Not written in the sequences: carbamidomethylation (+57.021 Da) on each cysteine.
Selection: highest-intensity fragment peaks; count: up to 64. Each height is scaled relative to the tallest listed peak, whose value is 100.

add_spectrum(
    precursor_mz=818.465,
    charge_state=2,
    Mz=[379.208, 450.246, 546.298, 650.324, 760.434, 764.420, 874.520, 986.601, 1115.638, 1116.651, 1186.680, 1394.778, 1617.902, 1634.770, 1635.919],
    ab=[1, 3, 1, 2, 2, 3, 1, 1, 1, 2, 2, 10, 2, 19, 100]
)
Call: LQHAAELIK[hydroxyisobutyryl]NVASR, high
Elemental formula: C71H122N22O22 | Matched intensity: 82% | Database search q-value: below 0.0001 | Protein match: Programmed cell death 6-interacting protein (Pdcd6ip, Q9WU78) | Location: 277-290 | Residues the ladder does not order: L1-Q2, N10-R14
Peak assignments:
ion	m/z
y5	546.298
y6	760.434
y8	986.601
y9	1115.638
y10	1186.680
y12	1394.778
b3	379.208
b4	450.246
b6	650.324
precursor	1635.919

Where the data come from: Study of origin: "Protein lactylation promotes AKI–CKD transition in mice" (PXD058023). Sample source (organism): Mus musculus. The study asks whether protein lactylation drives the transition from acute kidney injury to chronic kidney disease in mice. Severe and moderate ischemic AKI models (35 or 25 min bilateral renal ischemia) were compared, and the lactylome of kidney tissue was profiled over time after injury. Proteolysis: trypsin. For these measurements the instrument was timsTOF Pro. Fragments with a clear isotope pattern were recalculated as singly charged ions.